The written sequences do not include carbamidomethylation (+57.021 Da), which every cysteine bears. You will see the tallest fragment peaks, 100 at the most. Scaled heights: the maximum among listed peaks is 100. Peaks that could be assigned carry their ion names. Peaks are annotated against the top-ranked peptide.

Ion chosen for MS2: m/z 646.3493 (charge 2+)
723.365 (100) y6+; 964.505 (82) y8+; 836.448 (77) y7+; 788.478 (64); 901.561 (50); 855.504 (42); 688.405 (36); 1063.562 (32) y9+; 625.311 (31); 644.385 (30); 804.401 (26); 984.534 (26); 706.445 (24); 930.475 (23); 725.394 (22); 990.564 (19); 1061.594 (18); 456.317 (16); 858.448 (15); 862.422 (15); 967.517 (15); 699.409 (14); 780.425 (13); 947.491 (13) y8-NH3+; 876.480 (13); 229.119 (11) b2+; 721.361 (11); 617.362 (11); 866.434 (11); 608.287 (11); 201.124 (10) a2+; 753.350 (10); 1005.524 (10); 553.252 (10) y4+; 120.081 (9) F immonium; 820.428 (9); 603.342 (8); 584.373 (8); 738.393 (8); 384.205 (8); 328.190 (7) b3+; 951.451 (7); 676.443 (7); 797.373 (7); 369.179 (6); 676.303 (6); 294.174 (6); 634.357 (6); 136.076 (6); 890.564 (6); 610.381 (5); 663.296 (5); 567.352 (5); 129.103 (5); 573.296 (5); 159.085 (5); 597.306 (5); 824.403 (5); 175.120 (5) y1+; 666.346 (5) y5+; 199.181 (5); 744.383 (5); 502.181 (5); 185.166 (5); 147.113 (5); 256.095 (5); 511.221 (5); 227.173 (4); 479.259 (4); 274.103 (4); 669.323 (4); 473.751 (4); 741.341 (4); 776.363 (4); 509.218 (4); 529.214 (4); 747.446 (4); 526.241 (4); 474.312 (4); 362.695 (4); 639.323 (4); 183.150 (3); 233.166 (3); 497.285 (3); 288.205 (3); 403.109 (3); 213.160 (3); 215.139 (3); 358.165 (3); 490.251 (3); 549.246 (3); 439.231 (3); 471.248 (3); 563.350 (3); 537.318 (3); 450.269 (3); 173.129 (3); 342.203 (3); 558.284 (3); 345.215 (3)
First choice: DLVQLGLCAFR (prob. 0.99)
Modified residues: only the fixed ones
Theoretical neutral mass: 1290.6754 Da
Precursor mass error: +6.7 ppm
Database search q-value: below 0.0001

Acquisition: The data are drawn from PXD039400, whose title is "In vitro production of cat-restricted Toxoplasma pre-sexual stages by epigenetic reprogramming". Species listed for the study: Homo sapiens and Toxoplasma gondii RH. Sample details: strain: RH AP2XII-1 mAID / AP2XI-2 mAID; material: infected human foreskin fibroblast cells; genotype: AP2XII-1 and AP2XI-2 conditional double knockdown (auxin-inducible degron); treatment: indole-3-acetic acid (AP2 depletion); time: 48 h; medium: DMEM with 10% fetal bovine serum. enzyme=trypsin. Measurements were performed with Q Exactive HF as the instrument.